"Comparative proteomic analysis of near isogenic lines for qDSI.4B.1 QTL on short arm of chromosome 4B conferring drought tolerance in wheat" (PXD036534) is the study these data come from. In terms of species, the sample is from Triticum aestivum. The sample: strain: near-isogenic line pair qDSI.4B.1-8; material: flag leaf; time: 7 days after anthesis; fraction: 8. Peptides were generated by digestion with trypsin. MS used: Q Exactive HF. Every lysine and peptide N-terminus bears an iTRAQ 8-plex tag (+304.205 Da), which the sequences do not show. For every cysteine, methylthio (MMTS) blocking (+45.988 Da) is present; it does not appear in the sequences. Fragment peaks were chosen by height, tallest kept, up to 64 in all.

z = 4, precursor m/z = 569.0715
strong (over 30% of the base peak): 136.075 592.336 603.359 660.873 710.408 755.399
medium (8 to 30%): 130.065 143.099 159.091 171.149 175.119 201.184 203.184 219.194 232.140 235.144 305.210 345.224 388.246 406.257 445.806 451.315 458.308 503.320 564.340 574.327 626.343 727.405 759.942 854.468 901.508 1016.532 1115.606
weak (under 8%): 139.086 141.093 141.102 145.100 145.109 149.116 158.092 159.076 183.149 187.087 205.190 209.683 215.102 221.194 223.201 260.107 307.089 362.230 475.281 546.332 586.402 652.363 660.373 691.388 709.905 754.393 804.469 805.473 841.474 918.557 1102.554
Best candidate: TWYVVDAEDKILGR
Confidence: high, 99%
Competing matches: -
Chemical formula: C90[13C]14H165N25[15N]2O29
Theoretical neutral mass: 2272.2677 Da
Precursor mass error: -4.7 ppm
Explained intensity: 66%
Bonds covered: 12 of 13
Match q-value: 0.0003
Precursor neutral mass: 2272.257 Da
Assignments: y1 at 175.119, y2 at 232.140, y3 at 345.224, y4 at 458.308, y5²⁺ at 445.806, y6²⁺ at 503.320, y8²⁺ at 603.359, y9²⁺ at 660.873, y10²⁺ at 710.408, y11²⁺ at 759.942, y12²⁺ at 841.474, b1 at 406.257, b2 at 592.336, b3 at 755.399, b4 at 854.468, y1-NH3 at 158.092, y9-NH3²⁺ at 652.363, b2-H2O at 574.327, a2 at 564.340, a3 at 727.405, int(VD) at 215.102, imm Y at 136.075, imm W at 159.091, intact tag at 305.210